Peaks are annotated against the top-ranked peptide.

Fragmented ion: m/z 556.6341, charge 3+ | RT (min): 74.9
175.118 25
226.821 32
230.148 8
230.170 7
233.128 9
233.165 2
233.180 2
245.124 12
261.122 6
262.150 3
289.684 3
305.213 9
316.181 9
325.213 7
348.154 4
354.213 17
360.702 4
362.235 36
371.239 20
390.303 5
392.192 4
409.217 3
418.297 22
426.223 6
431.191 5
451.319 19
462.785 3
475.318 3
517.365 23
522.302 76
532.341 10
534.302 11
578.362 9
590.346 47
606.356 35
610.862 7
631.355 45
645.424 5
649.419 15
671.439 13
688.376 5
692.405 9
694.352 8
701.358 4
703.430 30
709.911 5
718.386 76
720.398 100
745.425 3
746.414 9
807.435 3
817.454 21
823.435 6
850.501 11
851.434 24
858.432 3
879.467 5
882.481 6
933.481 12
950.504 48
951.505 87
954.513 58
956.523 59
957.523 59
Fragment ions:
ion	m/z
y1+	175.118
tag ion	305.213
y5++	316.181
internal-SPY	348.154
y3-NH3+	354.213
b1+	362.235
y3+	371.239
y4+	534.302
a3+	578.362
b3+	606.356
y5+	631.355
a4+	692.405
y6-NH3+	701.358
y6+	718.386
b4+	720.398
y7+	817.454
b5+	851.434
b6-NH3+	933.481
b6+	950.504
Top hit: [TMTpro]-GPFNMVSPYPVR (confidence 0.99)
Mass error: -1.3 ppm
Bonds covered: 9 of 11
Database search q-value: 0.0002
Measured neutral mass: 1666.880 Da

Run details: The enzyme used for digestion was trypsin. Spectra were acquired on Orbitrap Fusion Lumos.